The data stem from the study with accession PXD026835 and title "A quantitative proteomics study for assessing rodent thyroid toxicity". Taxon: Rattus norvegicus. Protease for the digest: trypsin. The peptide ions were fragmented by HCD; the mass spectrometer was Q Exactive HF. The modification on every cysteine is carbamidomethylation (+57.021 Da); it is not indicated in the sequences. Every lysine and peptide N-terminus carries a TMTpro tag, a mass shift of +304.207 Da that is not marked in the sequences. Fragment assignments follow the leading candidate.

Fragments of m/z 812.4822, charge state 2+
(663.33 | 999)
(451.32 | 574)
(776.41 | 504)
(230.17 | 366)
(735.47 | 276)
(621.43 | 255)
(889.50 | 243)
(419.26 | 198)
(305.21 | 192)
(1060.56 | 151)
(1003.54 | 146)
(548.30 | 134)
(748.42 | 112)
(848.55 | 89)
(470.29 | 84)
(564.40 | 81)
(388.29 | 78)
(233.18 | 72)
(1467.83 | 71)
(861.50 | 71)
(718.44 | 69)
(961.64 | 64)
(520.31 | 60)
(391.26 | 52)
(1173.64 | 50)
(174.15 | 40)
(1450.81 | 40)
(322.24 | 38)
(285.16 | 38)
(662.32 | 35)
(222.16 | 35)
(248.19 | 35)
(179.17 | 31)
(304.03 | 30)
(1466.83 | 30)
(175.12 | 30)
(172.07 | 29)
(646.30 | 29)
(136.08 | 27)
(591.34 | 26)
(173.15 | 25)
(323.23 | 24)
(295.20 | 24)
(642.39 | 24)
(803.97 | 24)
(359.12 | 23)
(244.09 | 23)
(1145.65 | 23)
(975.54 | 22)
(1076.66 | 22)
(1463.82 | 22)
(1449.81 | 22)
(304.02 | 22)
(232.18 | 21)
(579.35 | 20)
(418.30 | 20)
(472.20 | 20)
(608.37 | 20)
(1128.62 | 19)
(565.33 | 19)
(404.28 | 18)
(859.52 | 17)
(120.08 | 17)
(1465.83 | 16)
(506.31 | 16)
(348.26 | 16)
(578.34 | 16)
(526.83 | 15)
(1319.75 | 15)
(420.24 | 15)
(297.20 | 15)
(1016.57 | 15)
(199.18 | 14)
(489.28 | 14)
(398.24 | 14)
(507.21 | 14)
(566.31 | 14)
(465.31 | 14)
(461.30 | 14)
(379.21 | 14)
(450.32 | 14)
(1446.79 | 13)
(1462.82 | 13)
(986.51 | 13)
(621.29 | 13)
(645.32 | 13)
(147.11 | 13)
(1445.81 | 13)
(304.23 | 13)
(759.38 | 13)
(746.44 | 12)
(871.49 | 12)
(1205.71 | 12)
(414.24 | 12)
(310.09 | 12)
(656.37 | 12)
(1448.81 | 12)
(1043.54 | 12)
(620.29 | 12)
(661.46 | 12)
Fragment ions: 451.32 [y1]; 564.40 [y2]; 621.43 [y3]; 735.47 [y4]; 848.55 [y5]; 961.64 [y6]; 1076.66 [y7]; 1205.71 [y8]; 419.26 [b1]; 548.30 [b2]; 663.33 [b3]; 776.41 [b4]; 889.50 [b5]; 1003.54 [b6]; 1060.56 [b7]; 1173.64 [b8]; 718.44 [y4-NH3]; 645.32 [b3-H2O]; 646.30 [b3-NH3]; 759.38 [b4-NH3]; 871.49 [b5-H2O]; 986.51 [b6-NH3]; 1043.54 [b7-NH3]; 391.26 [a1]; 520.31 [a2]; 748.42 [a4]; 861.50 [a5]; 975.54 [a6]; 1145.65 [a8]; 803.97 [p-NH3++]; 172.07 [int(NG)]; 285.16 [int(ING)]; 398.24 [int(LING)]; 305.21 [whole tag]
Peptide call: NEDLINGIK
Match probability: 99%
Molecular formula: C59[13C]14H124N14[15N]4O22 | Precursor error: +0.6 ppm | Cleavages seen: 8 of 8 | Observed mass: 1622.950 Da